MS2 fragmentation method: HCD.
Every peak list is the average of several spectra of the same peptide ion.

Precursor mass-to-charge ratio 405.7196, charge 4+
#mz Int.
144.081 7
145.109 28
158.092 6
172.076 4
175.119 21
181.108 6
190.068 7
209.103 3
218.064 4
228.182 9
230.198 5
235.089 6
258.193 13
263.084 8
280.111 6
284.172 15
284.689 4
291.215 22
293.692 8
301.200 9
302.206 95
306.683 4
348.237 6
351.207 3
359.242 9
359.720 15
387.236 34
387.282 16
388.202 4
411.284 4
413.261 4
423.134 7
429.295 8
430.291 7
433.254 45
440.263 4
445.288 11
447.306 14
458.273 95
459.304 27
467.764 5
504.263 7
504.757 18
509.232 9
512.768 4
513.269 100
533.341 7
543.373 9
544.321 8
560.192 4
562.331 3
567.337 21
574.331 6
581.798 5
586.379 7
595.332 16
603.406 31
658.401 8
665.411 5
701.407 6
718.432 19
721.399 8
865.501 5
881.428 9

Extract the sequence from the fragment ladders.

The neutral mass calculated from the precursor m/z 405.7196 and charge 4+ is 1618.849 Da.

Starting from water plus a proton (19.018), the y series reads from the C-terminus:
y1 175.119: +156.101 = R
y ion 603.406: +428.287 = a gap that could be K(+144.10) + R
y ion 718.432: +115.026 = D
y ion 865.501: +147.069 = F
From the final y ion to the whole peptide (MH+): 754.36 = a gap of unknown composition

b ladder, read from the N-terminal end, beginning with a proton (1.007):
b1 258.193: +257.186 = L/I with the terminal +144.10
b2 387.236: +129.043 = E
b3 458.273: +71.037 = A
b4 595.332: +137.059 = H

From b 595.332, y 865.501 and the neutral mass: 160.03 = a gap that could be C + G

Reading, N- to C-terminus: [iTRAQ4plex]-LEAH[160.03 Da]FD[428.287 Da]R (unresolved stretches are given as masses). Leu and Ile weigh the same, so both are written L.

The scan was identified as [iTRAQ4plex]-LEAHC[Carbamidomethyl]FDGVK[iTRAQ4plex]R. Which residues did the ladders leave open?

160.03: C[Carbamidomethyl], 160.031 by calculation
428.287: GVK[iTRAQ4plex], 428.287 by calculation
Its calculated mass is 1618.849 Da, and the precursor gives 1618.849.

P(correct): 99%
Assignments:
y1 175.119
y4 603.406
y4^2+ 302.206
y5 718.432
y5^2+ 359.720
y6 865.501
y6^2+ 433.254
y7^2+ 513.269
y8^2+ 581.798
y8^3+ 388.202
b1 258.193
b2 387.236
b3 458.273
b4 595.332
b7^2+ 509.232
y1-17 158.092
y4-17 586.379
y4-17^2+ 293.692
y5-17 701.407
y5-17^2+ 351.207
y7-18^2+ 504.263
y7-17^2+ 504.757
b3-18 440.263
a1 230.198
a2 359.242
a4 567.337
internal AH-28 181.108
internal AH 209.103
internal C[Carbamidomethyl]FD 423.134
internal GVK[iTRAQ4plex] 429.295
internal DGVK[iTRAQ4plex] 544.321
internal HC[Carbamidomethyl]FD 560.192
whole tag 145.109